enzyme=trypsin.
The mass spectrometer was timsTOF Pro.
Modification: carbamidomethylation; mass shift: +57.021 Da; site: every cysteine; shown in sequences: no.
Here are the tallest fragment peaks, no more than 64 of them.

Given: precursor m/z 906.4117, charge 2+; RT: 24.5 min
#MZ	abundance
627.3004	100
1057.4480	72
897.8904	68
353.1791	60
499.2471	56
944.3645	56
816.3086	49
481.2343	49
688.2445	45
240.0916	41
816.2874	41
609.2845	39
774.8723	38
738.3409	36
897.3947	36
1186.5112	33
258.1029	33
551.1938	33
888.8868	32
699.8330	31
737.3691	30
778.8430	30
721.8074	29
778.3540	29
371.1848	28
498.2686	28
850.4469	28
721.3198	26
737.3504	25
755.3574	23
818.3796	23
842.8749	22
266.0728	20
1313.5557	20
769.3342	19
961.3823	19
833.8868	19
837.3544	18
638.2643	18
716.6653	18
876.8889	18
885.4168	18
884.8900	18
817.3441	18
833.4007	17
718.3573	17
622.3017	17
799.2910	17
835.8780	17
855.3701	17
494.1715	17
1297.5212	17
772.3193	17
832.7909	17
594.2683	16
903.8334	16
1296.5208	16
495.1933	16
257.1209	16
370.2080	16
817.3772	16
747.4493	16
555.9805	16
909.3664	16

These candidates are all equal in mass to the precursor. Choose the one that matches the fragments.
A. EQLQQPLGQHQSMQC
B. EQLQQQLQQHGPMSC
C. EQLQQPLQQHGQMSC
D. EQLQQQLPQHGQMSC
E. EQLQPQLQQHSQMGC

Which one? B, EQLQQQLQQHGPMSC. Tally of matched b and y ions: 5 for A, 12 for B, 5 for C, 8 for D and 4 for E.

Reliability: probable
Annotated peaks:
240.0916,b2-H2O
257.1209,internal QQ
258.1029,b2
353.1791,b3-H2O
370.2080,internal QLQ
371.1848,b3
481.2343,b4-H2O
494.1715,y4
499.2471,b4
551.1938,y5
609.2845,b5-H2O
622.3017,b10-H2O 2+
627.3004,b5
688.2445,y6
699.8330,b12-NH3 2+
721.3198,y12 2+
737.3504,b6-H2O
738.3409,b6-NH3
755.3574,b6
769.3342,y13-NH3 2+
799.2910,y7-NH3
816.3086,y7
817.3772,b14 2+
850.4469,b7-H2O
897.3947,precursor-H2O 2+
897.8904,precursor-NH3 2+
944.3645,y8
1057.4480,y9
1296.5208,y11-NH3
1297.5212,y11-NH3 isotope
1313.5557,y11